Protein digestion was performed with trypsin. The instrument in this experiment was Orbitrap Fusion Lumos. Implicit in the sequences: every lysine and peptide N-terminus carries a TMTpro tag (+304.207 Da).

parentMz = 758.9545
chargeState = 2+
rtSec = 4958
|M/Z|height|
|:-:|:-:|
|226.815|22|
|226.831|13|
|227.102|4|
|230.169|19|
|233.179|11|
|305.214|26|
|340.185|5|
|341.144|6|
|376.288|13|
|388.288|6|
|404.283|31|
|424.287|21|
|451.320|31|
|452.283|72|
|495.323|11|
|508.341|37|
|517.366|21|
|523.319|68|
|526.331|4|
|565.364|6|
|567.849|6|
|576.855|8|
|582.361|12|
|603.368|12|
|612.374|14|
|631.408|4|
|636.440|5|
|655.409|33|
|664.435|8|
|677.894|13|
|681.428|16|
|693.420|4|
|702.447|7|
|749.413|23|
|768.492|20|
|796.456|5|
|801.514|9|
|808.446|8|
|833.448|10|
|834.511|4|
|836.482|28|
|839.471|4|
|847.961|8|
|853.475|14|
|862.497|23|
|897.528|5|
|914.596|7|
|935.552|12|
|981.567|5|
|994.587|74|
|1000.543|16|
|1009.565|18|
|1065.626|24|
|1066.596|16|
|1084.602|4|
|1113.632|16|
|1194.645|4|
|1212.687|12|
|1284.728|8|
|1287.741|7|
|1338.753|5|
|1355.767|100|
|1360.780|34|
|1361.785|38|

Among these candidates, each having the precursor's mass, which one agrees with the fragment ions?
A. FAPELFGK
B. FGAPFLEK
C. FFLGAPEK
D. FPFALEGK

It is A, FAPELFGK.

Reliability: confident
Fragment ions:
  994.59 y(6)
  452.28 b(1)
  523.32 b(2)
  508.34 y(2)
  655.41 y(3)
  451.32 y(1)
  305.21 whole tag
  1065.63 y(7)
  862.50 b(5)
  749.41 b(4)
  424.29 a(1)
  768.49 y(4)
  1009.57 b(6)
  1066.60 b(7)
  495.32 a(2)
  340.19 internal PEL
  897.53 y(5)
  981.57 a(6)
  227.10 internal PE